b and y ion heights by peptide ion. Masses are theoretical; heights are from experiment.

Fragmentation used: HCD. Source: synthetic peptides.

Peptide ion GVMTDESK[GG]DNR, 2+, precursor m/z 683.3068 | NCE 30
peak_mz=157.097, i=20.0, annotation=b2
peak_mz=175.119, i=7.0, annotation=y1
peak_mz=288.138, i=16.0, annotation=b3
peak_mz=289.162, i=42.0, annotation=y2
peak_mz=389.185, i=8.0, annotation=b4
peak_mz=404.189, i=16.0, annotation=y3
peak_mz=489.218, i=6.0, annotation=y7^2+
peak_mz=539.742, i=26.0, annotation=y8^2+
peak_mz=596.251, i=24.0, annotation=b10^2+
peak_mz=605.262, i=65.0, annotation=y9^2+
peak_mz=646.327, i=15.0, annotation=y4
peak_mz=654.796, i=7.0, annotation=y10^2+
peak_mz=733.359, i=51.0, annotation=y5
peak_mz=862.401, i=43.0, annotation=y6
peak_mz=977.428, i=76.0, annotation=y7
peak_mz=1077.452, i=5.0, annotation=b9
peak_mz=1078.476, i=100.0, annotation=y8
peak_mz=1191.495, i=7.0, annotation=b10
peak_mz=1209.516, i=41.0, annotation=y9

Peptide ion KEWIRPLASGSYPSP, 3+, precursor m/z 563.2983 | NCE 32
peak_mz=116.071, i=100.0, annotation=y1
peak_mz=203.103, i=13.0, annotation=y2
peak_mz=258.145, i=3.0, annotation=b2
peak_mz=300.155, i=12.0, annotation=y3
peak_mz=497.795, i=2.0, annotation=b8^2+
peak_mz=541.311, i=2.0, annotation=b9^2+
peak_mz=557.308, i=7.0, annotation=b4
peak_mz=569.822, i=6.0, annotation=b10^2+
peak_mz=613.338, i=41.0, annotation=b11^2+
peak_mz=694.870, i=33.0, annotation=b12^2+
peak_mz=713.409, i=3.0, annotation=b5
peak_mz=743.396, i=4.0, annotation=b13^2+
peak_mz=786.912, i=5.0, annotation=b14^2+
peak_mz=923.546, i=1.0, annotation=b7
peak_mz=994.583, i=2.0, annotation=b8
peak_mz=1131.579, i=2.0, annotation=y11
peak_mz=1225.669, i=7.0, annotation=b11
peak_mz=1388.732, i=3.0, annotation=b12

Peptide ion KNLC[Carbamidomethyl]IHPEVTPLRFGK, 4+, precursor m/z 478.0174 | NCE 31
peak_mz=147.113, i=17.0, annotation=y1
peak_mz=204.134, i=3.0, annotation=y2
peak_mz=351.203, i=7.0, annotation=y3
peak_mz=356.229, i=4.0, annotation=b3
peak_mz=359.224, i=40.0, annotation=y6^2+
peak_mz=381.889, i=59.0, annotation=y10^3+
peak_mz=409.748, i=17.0, annotation=y7^2+
peak_mz=427.575, i=5.0, annotation=y11^3+
peak_mz=459.282, i=4.0, annotation=y8^2+
peak_mz=465.270, i=3.0, annotation=y12^3+
peak_mz=496.753, i=9.0, annotation=b8^2+
peak_mz=507.304, i=15.0, annotation=y4
peak_mz=516.260, i=4.0, annotation=b4
peak_mz=518.613, i=32.0, annotation=y13^3+
peak_mz=523.803, i=10.0, annotation=y9^2+
peak_mz=546.287, i=8.0, annotation=b9^2+
peak_mz=556.308, i=23.0, annotation=y14^3+
peak_mz=569.312, i=7.0, annotation=b14^3+
peak_mz=572.330, i=75.0, annotation=y10^2+
peak_mz=594.322, i=4.0, annotation=y15^3+
peak_mz=620.388, i=13.0, annotation=y5
peak_mz=629.344, i=3.0, annotation=b5
peak_mz=640.859, i=21.0, annotation=y11^2+
peak_mz=697.401, i=8.0, annotation=y12^2+
peak_mz=717.441, i=100.0, annotation=y6
peak_mz=766.403, i=7.0, annotation=b6
peak_mz=777.417, i=24.0, annotation=y13^2+
peak_mz=818.488, i=35.0, annotation=y7
peak_mz=833.958, i=9.0, annotation=y14^2+
peak_mz=917.557, i=24.0, annotation=y8